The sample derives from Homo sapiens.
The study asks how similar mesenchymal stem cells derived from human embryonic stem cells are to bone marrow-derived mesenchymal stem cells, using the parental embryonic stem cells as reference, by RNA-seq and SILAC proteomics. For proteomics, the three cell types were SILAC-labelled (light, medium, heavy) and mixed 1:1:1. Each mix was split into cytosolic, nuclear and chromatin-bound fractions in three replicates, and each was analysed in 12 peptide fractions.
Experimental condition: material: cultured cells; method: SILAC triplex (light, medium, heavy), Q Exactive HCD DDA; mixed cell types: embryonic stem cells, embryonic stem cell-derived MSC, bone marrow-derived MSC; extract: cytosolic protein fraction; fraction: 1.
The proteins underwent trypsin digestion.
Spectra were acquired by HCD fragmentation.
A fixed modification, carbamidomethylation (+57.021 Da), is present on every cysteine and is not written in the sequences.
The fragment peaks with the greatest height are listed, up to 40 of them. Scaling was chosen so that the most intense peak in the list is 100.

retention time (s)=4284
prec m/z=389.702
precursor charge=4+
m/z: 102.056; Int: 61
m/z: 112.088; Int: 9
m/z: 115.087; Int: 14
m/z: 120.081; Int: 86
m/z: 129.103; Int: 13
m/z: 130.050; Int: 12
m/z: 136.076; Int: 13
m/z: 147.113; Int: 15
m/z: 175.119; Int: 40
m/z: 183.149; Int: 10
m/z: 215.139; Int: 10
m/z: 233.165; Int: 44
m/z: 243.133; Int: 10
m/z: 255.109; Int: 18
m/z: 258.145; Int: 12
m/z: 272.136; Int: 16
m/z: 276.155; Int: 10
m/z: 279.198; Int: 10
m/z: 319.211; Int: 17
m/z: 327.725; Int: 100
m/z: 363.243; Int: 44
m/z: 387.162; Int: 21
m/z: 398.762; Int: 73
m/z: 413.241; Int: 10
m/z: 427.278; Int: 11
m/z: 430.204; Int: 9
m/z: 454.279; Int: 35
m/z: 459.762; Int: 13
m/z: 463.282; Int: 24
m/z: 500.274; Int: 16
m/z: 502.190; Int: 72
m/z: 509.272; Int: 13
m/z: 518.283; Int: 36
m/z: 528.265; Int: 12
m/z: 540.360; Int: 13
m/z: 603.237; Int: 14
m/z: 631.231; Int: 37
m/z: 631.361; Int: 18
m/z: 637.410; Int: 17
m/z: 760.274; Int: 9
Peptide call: DRDDEEAAPLLRR, probability 99%
Modifications: none
Formula: C63H106N22O24
Monoisotopic mass: 1554.7750 Da
Species: Homo sapiens
Precursor neutral mass: 1554.779 Da
Stretches of unproven order: D1-R2, L10-R12
Fragment assignments: immonium E (102.056), immonium R-NH3 (112.088), y1 (175.119), b2-NH3 (255.109), b2 (272.136), y4^2 (279.198), y5-NH3^2 (319.211), y5^2 (327.725), y6^2 (363.243), b3 (387.162), y7^2 (398.762), y3-NH3 (427.278), y8-H2O^2 (454.279), y8^2 (463.282), b4 (502.190), y4-NH3 (540.360), a5 (603.237), b5 (631.231), y5-NH3 (637.410), b6 (760.274)